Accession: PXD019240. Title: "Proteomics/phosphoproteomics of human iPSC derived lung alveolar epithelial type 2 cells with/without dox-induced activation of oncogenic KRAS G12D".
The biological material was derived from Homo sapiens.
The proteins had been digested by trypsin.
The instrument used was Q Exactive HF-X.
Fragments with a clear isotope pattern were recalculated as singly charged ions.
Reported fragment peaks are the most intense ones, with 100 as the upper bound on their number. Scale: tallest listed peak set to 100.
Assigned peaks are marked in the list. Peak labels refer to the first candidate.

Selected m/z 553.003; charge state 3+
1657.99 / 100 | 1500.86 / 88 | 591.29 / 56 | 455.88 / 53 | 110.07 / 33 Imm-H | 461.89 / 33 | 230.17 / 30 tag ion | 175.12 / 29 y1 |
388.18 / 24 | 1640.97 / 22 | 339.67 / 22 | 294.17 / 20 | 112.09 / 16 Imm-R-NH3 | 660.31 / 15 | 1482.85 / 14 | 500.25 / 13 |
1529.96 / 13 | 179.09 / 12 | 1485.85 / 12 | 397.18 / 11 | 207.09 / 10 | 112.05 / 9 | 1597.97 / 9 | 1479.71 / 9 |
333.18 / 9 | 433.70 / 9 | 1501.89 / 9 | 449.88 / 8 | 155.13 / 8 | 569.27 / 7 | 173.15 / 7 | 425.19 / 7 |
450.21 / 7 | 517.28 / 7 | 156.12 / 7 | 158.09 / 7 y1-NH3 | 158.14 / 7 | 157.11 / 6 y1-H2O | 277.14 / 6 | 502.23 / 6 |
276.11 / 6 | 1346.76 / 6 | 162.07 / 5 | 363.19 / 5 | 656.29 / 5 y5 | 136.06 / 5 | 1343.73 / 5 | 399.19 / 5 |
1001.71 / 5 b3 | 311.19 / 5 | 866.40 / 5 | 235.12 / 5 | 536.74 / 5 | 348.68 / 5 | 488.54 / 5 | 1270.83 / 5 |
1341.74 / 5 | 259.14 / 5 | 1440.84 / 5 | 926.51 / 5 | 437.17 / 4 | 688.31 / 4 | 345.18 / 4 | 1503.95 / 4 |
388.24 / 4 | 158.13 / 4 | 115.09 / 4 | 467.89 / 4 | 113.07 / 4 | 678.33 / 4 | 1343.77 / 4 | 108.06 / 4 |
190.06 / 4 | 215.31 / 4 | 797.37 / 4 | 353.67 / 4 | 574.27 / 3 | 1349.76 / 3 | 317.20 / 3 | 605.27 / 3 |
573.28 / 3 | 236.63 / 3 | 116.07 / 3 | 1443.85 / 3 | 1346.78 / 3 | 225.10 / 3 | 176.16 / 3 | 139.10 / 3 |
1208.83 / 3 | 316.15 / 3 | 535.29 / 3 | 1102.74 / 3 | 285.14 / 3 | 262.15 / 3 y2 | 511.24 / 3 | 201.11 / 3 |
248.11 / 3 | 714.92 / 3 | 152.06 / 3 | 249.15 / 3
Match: (tmt)-K(tmt)GK(tmt)PHC(cam)SR
How sure: 85%
Chemical formula: C63[13C]12H128N19[15N]3O17S
Theoretical neutral mass: 1655.9862 Da
Bonds covered: 3 of 7
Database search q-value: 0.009
Species: Homo sapiens
Observed mass: 1655.987 Da
Residues whose order the peaks leave open: K1-K3, P4-C6